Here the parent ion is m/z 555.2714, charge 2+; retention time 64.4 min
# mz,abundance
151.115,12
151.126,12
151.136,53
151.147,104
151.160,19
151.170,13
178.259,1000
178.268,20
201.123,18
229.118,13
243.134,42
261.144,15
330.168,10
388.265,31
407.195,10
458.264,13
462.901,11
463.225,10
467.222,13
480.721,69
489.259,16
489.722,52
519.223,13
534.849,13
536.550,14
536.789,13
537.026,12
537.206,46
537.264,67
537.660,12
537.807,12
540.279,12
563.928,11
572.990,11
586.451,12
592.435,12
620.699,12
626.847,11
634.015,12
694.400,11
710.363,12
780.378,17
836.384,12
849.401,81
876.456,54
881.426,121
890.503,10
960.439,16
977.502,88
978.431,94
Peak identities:
  261.144 y2 +EL
  537.264 y4 +FE
  780.378 y6 +KD
  881.426 y7 +T
  229.118 b2 +DL
  330.168 b3 +T
  458.264 b4 +K
  849.401 b7 +DFE
  978.431 b8 +E
  489.722 b8++
  243.134 y2-H2O
  977.502 y8-NH3
  960.439 b8-H2O
  480.721 b8-H2O++
  201.123 a2
Top candidate: DLTKDFEEL
Confidence: 99%
Alternatives: none
Chemical formula: C49H76N10O19
Calculated mass: 1108.5288 Da
Backbone bonds with an ion: 6 of 8
Measured neutral mass: 1108.528 Da

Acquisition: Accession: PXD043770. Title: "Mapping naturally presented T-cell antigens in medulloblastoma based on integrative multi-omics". Species sampled: Homo sapiens. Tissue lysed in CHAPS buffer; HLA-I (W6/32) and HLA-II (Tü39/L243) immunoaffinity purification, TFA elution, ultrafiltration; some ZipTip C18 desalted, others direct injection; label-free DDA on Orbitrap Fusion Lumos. Experimental condition: material: brain tumor tissue; clinical group: medulloblastoma; extract: HLA class I immunoprecipitation (W6/32). No protease digestion was performed before the peptides were measured. MS instrument: Orbitrap Fusion Lumos | fragmentation: CID.